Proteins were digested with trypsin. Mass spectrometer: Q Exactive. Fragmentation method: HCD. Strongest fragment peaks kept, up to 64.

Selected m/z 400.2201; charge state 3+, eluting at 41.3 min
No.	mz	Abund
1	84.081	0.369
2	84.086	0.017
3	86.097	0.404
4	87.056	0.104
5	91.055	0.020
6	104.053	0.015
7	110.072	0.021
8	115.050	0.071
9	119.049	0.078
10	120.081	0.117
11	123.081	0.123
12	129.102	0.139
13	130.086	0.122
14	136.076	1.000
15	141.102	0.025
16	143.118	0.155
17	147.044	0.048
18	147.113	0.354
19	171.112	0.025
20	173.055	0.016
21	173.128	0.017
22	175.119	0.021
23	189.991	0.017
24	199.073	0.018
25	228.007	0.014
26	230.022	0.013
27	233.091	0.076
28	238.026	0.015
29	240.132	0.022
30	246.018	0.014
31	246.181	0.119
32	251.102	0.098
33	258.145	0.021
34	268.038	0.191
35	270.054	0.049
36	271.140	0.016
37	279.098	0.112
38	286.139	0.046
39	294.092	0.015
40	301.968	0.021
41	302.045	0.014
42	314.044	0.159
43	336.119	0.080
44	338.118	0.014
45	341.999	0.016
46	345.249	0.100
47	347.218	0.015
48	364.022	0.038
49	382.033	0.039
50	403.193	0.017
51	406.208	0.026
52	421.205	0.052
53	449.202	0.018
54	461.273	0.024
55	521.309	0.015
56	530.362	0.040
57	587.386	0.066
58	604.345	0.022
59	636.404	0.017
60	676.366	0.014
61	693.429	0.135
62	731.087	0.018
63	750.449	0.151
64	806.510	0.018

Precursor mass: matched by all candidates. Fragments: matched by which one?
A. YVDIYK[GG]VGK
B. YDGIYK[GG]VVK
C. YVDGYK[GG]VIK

B = YDGIYK[GG]VVK. Counting the matched b and y ions gives 1 for A, 9 for B and 1 for C.

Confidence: 99%
Labelled peaks: {"Y immonium": 136.076, "L/I immonium": 86.097, "K-NH3 immonium": 84.081, "y1": 147.113, "internal GI-CO": 143.118, "y5": 750.449, "y1-H2O": 129.102, "y1-NH3": 130.086, "y2": 246.181, "b2": 279.098, "y3": 345.249, "a2": 251.102, "b3": 336.119, "y4": 587.386, "a4": 421.205, "internal DGI": 286.139, "internal YK[GG]": 406.208, "internal GI": 171.112, "internal YK[GG]VV": 604.345, "b4": 449.202, "y3++": 173.128, "internal DG": 173.055}